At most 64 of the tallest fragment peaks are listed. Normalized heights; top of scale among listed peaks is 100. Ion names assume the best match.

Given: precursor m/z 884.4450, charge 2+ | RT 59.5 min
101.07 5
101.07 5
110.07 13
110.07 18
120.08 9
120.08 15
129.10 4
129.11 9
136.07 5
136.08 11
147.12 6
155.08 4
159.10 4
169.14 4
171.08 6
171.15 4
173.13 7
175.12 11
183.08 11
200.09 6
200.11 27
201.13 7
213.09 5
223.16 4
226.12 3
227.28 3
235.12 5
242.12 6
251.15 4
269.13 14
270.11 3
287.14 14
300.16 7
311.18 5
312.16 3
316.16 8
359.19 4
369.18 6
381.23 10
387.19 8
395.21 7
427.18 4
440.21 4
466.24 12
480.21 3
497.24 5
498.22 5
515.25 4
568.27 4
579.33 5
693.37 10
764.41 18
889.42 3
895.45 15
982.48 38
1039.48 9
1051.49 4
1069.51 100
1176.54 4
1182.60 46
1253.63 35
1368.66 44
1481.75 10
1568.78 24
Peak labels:
395.21 y3 +GYR
466.24 y4 +A
579.33 y5 +I
693.37 y6 +N
764.41 y7 +A
895.45 y8 +M
982.48 y9 +S
1069.51 y10 +S
1182.60 y11 +L
1253.63 y12 +A
1368.66 y13 +D
1481.75 y14 +L
1568.78 y15 +S
515.25 b5
1051.49 y10-H2O
497.24 b5-H2O
498.22 b5-NH3
568.27 b6-H2O
359.19 int ALSS
387.19 int SLDA
Ranking:
#1 AQSLDALSSMANIAGYR, probability 90%
Molecular formula: C74H122N22O26S
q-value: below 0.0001

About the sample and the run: Proteins were proteolysed with trypsin. Fragmented using HCD.